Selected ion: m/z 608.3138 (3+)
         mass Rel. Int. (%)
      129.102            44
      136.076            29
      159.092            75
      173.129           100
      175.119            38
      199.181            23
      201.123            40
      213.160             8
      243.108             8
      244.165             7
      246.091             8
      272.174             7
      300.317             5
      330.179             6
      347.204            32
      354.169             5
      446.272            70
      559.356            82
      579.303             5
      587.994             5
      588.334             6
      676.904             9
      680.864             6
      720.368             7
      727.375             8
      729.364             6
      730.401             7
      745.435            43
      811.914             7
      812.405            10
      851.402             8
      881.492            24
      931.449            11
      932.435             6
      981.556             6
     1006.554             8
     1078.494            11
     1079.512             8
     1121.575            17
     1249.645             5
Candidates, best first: {"SLMNQKDNFWLVTAR": 0.99}
Modified residues: none | Share of listed intensity explained: 69% | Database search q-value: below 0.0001 | Protein's organism: Mus musculus | Neutral mass: 1821.920 Da | Residues the ladder does not order: M3-K6, N8-F9, T13-A14
Ion assignments: 159.092 = imm(W), 173.129 = a2, 175.119 = y1, 201.123 = b2, 213.160 = int LV, 243.108 = int NQ, 246.091 = int MN, 330.179 = y3-NH3, 347.204 = y3, 446.272 = y4, 559.356 = y5, 579.303 = y14^3+, 745.435 = y6, 811.914 = y13^2+, 1006.554 = y8, 1078.494 = b9, 1121.575 = y9

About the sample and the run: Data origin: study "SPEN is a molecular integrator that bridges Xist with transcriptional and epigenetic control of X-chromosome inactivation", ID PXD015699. Source species: Mus musculus. Sample conditions: material: nuclear extract; extract: GFP-trap immunoprecipitate. Cleavage enzyme: trypsin. Acquired on Q Exactive HF-X with HCD.